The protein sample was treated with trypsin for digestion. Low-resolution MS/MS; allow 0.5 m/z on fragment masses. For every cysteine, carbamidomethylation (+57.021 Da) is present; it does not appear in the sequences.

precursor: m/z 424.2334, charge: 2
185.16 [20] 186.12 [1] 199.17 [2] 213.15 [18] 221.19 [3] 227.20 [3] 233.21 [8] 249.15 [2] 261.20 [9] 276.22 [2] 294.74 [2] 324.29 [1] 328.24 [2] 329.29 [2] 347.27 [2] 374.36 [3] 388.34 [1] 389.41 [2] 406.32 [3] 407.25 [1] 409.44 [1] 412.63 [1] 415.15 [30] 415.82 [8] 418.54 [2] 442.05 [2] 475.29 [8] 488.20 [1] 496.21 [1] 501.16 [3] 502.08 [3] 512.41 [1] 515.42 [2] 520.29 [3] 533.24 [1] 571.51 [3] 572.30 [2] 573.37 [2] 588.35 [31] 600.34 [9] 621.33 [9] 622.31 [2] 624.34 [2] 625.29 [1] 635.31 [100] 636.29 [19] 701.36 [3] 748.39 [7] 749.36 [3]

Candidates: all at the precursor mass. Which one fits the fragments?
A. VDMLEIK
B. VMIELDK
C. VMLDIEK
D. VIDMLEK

D
The b and y ion matches total 6 for A, 3 for B, 6 for C and 10 for D.

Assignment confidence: almost certain
Identified fragments: y2 276.22 | y4 520.29 | y5 635.31 | y6 748.39 | b2 213.15 | b3 328.24 | b6 701.36 | a2 185.16 | p-H2O 2+ 415.15 | y5 isotope 636.29 | y6 isotope 749.36